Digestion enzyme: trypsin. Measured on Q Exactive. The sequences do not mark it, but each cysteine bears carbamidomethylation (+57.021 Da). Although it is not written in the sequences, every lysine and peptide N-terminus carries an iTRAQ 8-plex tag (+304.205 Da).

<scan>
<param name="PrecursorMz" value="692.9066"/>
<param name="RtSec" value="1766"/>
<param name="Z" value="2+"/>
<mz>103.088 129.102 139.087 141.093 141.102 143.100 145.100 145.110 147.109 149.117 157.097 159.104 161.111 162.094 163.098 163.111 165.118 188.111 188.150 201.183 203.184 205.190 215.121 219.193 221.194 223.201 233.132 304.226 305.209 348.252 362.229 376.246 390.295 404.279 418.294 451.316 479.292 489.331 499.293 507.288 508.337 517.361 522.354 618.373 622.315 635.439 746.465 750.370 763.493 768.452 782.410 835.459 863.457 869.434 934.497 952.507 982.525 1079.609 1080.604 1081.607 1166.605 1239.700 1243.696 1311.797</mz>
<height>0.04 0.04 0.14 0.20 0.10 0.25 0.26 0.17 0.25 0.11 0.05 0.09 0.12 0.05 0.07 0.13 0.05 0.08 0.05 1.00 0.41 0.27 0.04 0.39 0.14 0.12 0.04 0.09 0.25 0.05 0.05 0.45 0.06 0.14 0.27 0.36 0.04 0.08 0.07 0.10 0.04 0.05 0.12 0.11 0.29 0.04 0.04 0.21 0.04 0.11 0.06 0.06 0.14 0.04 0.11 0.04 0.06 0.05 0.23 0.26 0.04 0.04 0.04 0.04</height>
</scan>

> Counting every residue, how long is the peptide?
The peptide has 7 residues.

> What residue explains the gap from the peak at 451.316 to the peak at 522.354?
The separation is 71.038, consistent with alanine (A) at residue mass 71.037.

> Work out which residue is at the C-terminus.
Lysine, K.

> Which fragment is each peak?
451.316 = y1+, 522.354 = y2+, 635.439 = y3+, 763.493 = y4+, 376.246 = b1+, 507.288 = b2+, 622.315 = b3+, 750.370 = b4+, 863.457 = b5+, 934.497 = b6+, 746.465 = y4-NH3+, 348.252 = a1+, 479.292 = a2+, 835.459 = a5+, 305.209 = cleaved tag

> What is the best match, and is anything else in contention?
1. AMDQLAK, 0.99

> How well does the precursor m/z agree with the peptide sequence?
The calculated value is m/z 692.9075, and the resulting error is -1.4 ppm.

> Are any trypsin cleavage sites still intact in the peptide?
Zero.

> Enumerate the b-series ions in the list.
b1, b2, b3, b4, b5 and b6.